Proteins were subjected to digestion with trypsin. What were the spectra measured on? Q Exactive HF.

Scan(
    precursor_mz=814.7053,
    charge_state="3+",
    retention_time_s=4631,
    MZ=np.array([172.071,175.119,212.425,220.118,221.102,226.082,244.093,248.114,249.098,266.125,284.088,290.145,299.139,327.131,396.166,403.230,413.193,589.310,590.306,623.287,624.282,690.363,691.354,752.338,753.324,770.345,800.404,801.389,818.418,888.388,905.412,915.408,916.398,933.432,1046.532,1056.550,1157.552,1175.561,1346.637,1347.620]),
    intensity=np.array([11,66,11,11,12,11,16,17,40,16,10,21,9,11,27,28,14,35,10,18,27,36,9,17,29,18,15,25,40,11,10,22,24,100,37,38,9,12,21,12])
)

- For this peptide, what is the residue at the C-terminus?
  R (arginine).

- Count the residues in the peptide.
  19 residues.

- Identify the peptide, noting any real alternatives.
  QHFIDEYYGNELDQTWLDR
Assignment confidence: secure

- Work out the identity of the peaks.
  175.119	y1
290.145	y2
403.230	y3
589.310	y4
690.363	y5
818.418	y6
933.432	y7
1046.532	y8
1175.561	y9
1346.637	y11
266.125	b2
413.193	b3
770.345	b6
800.404	y6-H2O
801.389	y6-NH3
1157.552	y9-H2O
248.114	b2-H2O
249.098	b2-NH3
396.166	b3-NH3
623.287	b5-H2O
624.282	b5-NH3
752.338	b6-H2O
753.324	b6-NH3
915.408	b7-H2O
916.398	b7-NH3
172.071	int(GN)
226.082	int(NE-H2O)
244.093	int(NE)
299.139	int(YY-CO)
327.131	int(YY)

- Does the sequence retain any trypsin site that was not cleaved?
  Count: 0.